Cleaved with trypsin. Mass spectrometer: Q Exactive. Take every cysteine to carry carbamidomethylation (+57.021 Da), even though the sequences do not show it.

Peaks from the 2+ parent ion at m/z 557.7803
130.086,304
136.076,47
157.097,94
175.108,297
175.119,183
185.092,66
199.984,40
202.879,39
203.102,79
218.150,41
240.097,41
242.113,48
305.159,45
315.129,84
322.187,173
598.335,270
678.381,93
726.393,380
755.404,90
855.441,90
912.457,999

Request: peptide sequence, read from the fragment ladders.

The precursor ion at m/z 557.7803 carries charge 2+, so its neutral mass is 1113.546 Da.

y fragments, read from the C-terminus, starting with one water and one proton (19.018):
y1 175.119: +156.101 = R
y2 322.187: +147.068 = F
y4 598.335: +276.148 = tentatively L/I + Y, order unknown
y5 726.393: +128.058 = Q
y6 855.441: +129.048 = E
y7 912.457: +57.016 = G
From the end of the y ladder to the whole peptide (MH+): 202.10 = tentatively A + M, or T + T, order unknown

Combined: (202.10 Da)GEQ(276.148 Da)FR. These steps give only the mass of each gap.

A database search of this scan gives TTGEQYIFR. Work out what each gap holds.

202.10: TT, 202.095 by calculation
276.148: YI, 276.147 by calculation
Peptide mass: 1113.545 Da (calculated).

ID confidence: near certain, 99%
What each peak is:
ion	m/z
imm. Y	136.076
a2	175.108
y1	175.119
b2-18	185.092
b2	203.102
b3-18	242.113
y2-17	305.159
GEQ internal	315.129
y2	322.187
y4	598.335
y5	726.393
y6	855.441
y7	912.457